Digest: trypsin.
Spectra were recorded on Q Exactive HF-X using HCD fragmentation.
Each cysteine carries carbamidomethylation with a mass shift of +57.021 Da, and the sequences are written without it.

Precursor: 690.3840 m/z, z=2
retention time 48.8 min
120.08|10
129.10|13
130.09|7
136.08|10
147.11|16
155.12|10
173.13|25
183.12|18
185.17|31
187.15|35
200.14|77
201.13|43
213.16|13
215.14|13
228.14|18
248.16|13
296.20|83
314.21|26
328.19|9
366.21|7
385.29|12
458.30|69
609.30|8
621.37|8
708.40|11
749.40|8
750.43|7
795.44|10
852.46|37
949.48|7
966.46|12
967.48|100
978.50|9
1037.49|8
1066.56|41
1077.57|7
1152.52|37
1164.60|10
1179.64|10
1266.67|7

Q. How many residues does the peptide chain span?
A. Residue count: 13.

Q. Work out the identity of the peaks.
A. y1 +K = 147.11 | y2 +T = 248.16 | y4 +PL = 458.30 | y5 +Y = 621.37 | y6 +S = 708.40 | y7 +S = 795.44 | y8 +G = 852.46 | y9 +D = 967.48 | y10 +V = 1066.56 | y11 +L = 1179.64 | y12 +S = 1266.67 | b2 +LS = 201.13 | b3 +L = 314.21 | y1-H2O = 129.10 | y1-NH3 = 130.09 | y9-H2O = 949.48 | b2-H2O = 183.12 | b3-H2O = 296.20 | a2 = 173.13 | internal-LV-CO = 185.17 | internal-LT-CO = 187.15 | internal-LV = 213.16 | internal-LT = 215.14 | internal-LVD = 328.19 | imm(Y) = 136.08

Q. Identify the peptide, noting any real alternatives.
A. LSLVDGSSYPLTK, 99%

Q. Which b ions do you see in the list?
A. b2 and b3.

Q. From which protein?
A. Mannose-6-phosphate isomerase (manA, A0AAW8R8Z0, Carnobacterium divergens), residues 277 to 289.

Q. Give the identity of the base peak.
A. m/z 967.48 represents y9, namely the last 9 residues (DGSSYPLTK), charge 1+.